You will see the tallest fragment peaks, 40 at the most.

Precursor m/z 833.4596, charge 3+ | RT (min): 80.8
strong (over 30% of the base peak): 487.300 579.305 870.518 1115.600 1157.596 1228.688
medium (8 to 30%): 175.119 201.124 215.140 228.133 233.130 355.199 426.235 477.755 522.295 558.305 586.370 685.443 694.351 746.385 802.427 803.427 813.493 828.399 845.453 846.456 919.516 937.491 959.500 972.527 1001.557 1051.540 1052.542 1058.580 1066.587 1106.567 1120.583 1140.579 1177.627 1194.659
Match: TPINLFNTAQGLIGGMGGAVVPSKR (prob. 98%)
Chemical formula: C110H184N32O32S | Calculated mass: 2497.3475 Da | Precursor mass error: +3.8 ppm | Intensity explained: 55% | Bond coverage: 12 of 24 | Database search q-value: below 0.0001 | Neutral mass: 2497.357 Da
Annotation:
1115.600  y12
870.518  y9
487.300  y4
1228.688  y13
1157.596  b11
1058.580  y11
175.119  y1
685.443  y6
586.370  y5
813.493  y8
228.133  internal IN
522.295  b5-NH3
1001.557  y10
558.305  y12++
1140.579  b11-NH3
426.235  b4

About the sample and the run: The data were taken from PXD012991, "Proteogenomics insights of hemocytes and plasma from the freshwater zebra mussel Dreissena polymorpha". The specimen is from Dreissena polymorpha. The digestion used trypsin. What were the spectra measured on? Q Exactive.